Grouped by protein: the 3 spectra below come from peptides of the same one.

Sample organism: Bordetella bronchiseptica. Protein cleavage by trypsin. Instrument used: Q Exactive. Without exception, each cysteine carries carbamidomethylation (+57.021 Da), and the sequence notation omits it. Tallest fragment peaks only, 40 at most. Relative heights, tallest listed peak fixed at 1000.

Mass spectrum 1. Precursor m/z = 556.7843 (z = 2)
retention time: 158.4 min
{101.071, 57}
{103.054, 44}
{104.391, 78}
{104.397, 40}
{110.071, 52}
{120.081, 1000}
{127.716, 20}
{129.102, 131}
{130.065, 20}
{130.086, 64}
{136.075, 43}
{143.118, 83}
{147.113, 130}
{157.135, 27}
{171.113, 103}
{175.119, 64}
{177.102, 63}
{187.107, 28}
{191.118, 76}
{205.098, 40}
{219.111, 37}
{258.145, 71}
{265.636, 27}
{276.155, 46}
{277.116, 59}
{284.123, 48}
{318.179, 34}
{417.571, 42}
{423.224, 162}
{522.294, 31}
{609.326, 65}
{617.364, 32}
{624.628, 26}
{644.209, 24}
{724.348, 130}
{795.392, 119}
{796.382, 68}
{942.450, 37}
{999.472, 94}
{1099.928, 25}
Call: LGFADSVFEK
Conf.: 99%
Explained peaks: y1 147.11 | y2 276.16 | y3 423.22 | y4 522.29 | y5 609.33 | y6 724.35 | y7 795.39 | y8 942.45 | y9 999.47 | b2 171.11 | b3 318.18 | y1-H2O 129.10 | y1-NH3 130.09 | y2-H2O 258.15 | a2 143.12 | internal-GF-CO 177.10 | internal-SV 187.11 | internal-FA-CO 191.12 | internal-GF 205.10 | internal-FA 219.11 | internal-FE 277.12 | imm(F) 120.08

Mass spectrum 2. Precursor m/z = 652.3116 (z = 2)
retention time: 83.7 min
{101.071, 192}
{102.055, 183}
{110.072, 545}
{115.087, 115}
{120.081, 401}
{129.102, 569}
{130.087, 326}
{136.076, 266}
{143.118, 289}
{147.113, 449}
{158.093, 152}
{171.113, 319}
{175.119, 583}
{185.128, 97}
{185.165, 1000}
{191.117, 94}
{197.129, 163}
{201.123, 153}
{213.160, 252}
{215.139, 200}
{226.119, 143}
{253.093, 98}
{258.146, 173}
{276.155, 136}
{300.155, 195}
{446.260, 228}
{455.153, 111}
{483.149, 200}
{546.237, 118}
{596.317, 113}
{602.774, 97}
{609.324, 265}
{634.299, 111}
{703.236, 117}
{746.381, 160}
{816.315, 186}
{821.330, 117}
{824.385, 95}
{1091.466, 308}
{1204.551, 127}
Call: VLDDDHYGLEK
Conf.: 99%
Explained peaks: y1 147.11 | y2 276.16 | y4 446.26 | y5 609.32 | y6 746.38 | y9 1091.47 | y9(2+) 546.24 | y10 1204.55 | y10(2+) 602.77 | b2 213.16 | y1-H2O 129.10 | y1-NH3 130.09 | y2-H2O 258.15 | a2 185.17 | internal-GL-CO 143.12 | internal-GL 171.11 | internal-DH 253.09 | internal-GLE 300.16 | internal-DDDH 483.15 | imm(E) 102.06 | imm(H) 110.07 | imm(Y) 136.08

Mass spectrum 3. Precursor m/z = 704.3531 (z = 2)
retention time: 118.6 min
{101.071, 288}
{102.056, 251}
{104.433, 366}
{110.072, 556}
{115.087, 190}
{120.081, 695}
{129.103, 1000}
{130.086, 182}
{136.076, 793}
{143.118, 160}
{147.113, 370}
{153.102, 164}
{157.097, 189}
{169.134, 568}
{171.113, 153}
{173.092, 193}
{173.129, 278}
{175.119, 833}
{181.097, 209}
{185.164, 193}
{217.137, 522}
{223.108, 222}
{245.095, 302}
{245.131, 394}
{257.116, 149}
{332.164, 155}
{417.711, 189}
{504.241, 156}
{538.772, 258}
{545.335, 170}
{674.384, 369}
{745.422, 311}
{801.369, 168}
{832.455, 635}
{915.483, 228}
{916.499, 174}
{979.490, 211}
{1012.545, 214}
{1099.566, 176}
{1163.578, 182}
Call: LMSPM[Oxidation]SAEATVVR
Conf.: 99%
Explained peaks: y1 175.12 | y5 545.34 | y6 674.38 | y7 745.42 | y8 832.46 | y9 979.49 | y10(2+) 538.77 | y11 1163.58 | b2 245.13 | b3 332.16 | y10-CH4SO 1012.55 | a2 217.14 | imm(E) 102.06

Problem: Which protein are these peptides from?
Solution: Lon protease (lon_2, A0ABR4R9Y2).

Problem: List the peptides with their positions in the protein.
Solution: LMSPMSAEATVVR (282-294), VLDDDHYGLEK (321-331), LGFADSVFEK (665-674).

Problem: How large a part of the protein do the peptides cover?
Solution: The peptides include 34 of the 817 residues of the protein (4%).